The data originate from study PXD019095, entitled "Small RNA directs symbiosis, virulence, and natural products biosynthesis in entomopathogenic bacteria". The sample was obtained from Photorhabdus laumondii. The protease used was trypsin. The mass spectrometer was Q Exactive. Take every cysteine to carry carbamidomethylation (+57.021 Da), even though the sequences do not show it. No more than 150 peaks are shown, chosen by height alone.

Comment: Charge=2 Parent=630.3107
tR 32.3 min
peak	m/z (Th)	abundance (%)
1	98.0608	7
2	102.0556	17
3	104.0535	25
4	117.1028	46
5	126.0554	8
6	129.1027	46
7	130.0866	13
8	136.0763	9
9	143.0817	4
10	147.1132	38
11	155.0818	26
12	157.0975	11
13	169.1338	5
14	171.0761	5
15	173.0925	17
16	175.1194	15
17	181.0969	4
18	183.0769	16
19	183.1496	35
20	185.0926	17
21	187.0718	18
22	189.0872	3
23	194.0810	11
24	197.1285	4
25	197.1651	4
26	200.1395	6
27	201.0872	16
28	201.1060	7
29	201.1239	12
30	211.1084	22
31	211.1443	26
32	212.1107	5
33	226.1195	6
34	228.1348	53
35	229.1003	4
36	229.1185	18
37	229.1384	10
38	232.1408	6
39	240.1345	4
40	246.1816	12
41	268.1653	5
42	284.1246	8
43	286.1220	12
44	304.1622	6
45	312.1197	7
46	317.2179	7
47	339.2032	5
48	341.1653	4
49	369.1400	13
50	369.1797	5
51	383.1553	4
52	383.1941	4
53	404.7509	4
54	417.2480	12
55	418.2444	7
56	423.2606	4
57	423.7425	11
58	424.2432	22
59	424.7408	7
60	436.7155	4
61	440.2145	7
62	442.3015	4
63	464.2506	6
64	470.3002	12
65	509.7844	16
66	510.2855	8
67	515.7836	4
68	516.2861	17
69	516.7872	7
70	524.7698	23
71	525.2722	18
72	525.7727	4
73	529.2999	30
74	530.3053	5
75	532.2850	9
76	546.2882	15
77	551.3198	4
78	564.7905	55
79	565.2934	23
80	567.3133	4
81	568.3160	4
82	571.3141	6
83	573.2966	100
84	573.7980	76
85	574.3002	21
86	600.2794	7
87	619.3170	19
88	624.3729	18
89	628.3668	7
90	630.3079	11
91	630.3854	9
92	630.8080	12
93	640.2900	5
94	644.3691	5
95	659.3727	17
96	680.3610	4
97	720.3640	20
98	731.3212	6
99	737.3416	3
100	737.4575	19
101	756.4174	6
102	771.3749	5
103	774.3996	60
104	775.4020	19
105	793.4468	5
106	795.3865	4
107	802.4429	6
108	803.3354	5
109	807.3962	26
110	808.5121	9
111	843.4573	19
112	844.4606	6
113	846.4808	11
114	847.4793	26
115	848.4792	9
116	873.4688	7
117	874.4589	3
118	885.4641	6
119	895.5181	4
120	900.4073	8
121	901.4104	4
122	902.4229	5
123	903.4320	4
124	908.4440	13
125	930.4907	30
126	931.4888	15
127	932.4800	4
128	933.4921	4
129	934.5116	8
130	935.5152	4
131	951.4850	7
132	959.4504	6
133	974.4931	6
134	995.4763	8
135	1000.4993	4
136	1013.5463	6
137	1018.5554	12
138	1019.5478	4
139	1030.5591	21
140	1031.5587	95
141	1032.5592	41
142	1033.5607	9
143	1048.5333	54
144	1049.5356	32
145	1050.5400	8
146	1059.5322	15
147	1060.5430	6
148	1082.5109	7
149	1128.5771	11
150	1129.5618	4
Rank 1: MPGMSQVPDAVK (confidence 99%)
Modified residues: none | Molecular formula: C53H90N14O17S2 | Calculated monoisotopic mass: 1258.6050 Da | Precursor mass error: +1.5 ppm | Share of listed intensity explained: 19% | Cleavages seen: 10 of 11 | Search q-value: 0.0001 | Species: Photorhabdus laumondii | Order taken from the database: P8-D9
Annotation:
564.7905	y11^2
129.1027	y1-H2O
147.1132	y1
529.2999	y5
104.0535	immonium M
565.2934	y11^2+i
843.4573	y8
130.0866	y1-NH3
630.8080	p^2+i
246.1816	y2
286.1220	b3
630.3079	p^2
1128.5771	y11
284.1246	int(PDA)
600.2794	int(PGMSQV)
628.3668	y6
317.2179	y3
440.2145	int(QVPD)
201.1060	a2
974.4931	y9
731.3212	b7
844.4606	y8+i
756.4174	y7
530.3053	y5+i
1129.5618	y11+i
229.1003	b2
383.1941	int(VPDA)
Looks chimeric with: KVEIPGLASSTSTSNSVGR/3 at m/z 630.67, with y1 175.1194, y2 232.1408, y4 418.2444, b4 470.3002, y5 532.2850, y6 619.3170, b6 624.3729, y7 720.3640, b7 737.4575, y8 807.3962, b9 895.5181, y9 908.4440, y10 995.4763, y11 1082.5109